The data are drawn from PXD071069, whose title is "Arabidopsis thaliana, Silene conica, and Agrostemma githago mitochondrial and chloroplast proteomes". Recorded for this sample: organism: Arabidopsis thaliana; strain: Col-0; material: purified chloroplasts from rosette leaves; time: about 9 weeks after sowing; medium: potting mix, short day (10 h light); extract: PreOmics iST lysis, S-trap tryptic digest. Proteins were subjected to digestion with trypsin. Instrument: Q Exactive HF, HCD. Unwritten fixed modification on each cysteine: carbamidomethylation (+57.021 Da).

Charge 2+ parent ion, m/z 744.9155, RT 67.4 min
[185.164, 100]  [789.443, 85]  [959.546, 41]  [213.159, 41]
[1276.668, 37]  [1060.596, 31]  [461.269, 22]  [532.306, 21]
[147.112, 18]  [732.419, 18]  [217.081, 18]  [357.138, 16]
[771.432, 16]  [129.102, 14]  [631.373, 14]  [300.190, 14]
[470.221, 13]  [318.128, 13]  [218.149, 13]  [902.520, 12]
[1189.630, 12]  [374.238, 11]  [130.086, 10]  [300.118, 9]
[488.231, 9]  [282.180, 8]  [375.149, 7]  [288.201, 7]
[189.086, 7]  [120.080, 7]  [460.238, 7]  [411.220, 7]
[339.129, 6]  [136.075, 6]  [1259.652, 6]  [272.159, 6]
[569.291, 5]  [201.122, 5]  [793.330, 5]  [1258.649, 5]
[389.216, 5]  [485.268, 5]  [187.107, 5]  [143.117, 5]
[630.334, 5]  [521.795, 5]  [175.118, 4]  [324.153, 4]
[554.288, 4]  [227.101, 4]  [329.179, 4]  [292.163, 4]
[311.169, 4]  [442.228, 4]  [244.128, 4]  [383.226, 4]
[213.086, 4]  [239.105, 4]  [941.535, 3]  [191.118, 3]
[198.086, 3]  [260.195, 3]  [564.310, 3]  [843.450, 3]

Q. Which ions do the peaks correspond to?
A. 129.102 -> y1-H2O, 130.086 -> y1-NH3, 147.112 -> y1, 185.164 -> a2, 187.107 -> internal-VS, 189.086 -> internal-SE-CO, 201.122 -> y2-NH3, 213.159 -> b2, 217.081 -> internal-SE, 218.149 -> y2, 244.128 -> internal-SGV, 272.159 -> internal-TGI, 282.180 -> b3-H2O, 300.118 -> internal-SET-H2O, 300.190 -> b3, 318.128 -> internal-SET, 329.179 -> internal-TGIG, 374.238 -> y4, 375.149 -> internal-SETG, 411.220 -> b4-H2O, 461.269 -> y5, 521.795 -> y12-H2O 2+, 532.306 -> y6, 569.291 -> b6-H2O, 631.373 -> y7, 732.419 -> y8, 771.432 -> y9-H2O, 789.443 -> y9, 902.520 -> y10, 941.535 -> y11-H2O, 959.546 -> y11, 1060.596 -> y12, 1189.630 -> y13, 1258.649 -> y14-H2O, 1259.652 -> y14-NH3, 1276.668 -> y14

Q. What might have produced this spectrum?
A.
1. LVSETGIGTVASGVAK (prob. 0.99)

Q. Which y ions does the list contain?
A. y1, y2, y4, y5, y6, y7, y8, y9, y10, y11, y12, y13 and y14.

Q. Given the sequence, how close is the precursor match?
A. theoretical_mz=744.9170; error=-2.1 ppm.

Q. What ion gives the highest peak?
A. The signal at m/z 185.164 corresponds to a2, namely the first 2 residues (LV), charge 1+, minus CO.

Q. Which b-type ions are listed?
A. b2 and b3.